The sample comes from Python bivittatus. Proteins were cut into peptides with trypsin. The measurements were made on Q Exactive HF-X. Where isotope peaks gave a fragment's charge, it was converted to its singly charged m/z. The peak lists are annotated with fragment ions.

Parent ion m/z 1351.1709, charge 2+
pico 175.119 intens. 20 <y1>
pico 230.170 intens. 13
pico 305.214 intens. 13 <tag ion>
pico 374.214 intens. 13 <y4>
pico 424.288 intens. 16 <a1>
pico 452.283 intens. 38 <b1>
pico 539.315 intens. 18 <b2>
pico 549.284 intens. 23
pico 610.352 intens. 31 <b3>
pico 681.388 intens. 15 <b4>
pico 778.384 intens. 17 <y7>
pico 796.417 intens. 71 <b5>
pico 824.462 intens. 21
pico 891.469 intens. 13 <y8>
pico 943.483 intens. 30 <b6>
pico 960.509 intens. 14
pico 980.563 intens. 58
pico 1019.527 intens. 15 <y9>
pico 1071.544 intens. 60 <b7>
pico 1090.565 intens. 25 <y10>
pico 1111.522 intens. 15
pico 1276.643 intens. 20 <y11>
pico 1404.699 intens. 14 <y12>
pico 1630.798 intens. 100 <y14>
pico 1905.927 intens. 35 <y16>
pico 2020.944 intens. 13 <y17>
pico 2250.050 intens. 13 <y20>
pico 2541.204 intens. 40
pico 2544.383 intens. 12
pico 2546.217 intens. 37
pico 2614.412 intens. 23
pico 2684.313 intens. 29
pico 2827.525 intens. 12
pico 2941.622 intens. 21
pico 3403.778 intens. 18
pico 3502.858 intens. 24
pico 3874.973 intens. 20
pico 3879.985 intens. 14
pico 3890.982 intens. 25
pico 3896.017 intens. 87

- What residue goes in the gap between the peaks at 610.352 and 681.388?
  Difference 71.036, in line with alanine (A) (residue mass 71.037).

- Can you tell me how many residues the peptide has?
  Residue count: 21.

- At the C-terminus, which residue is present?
  Arginine, written R.

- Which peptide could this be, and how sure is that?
  [+304.2071]-FSAADFQPEQWAQLFQEAGAR
ID confidence: 0.99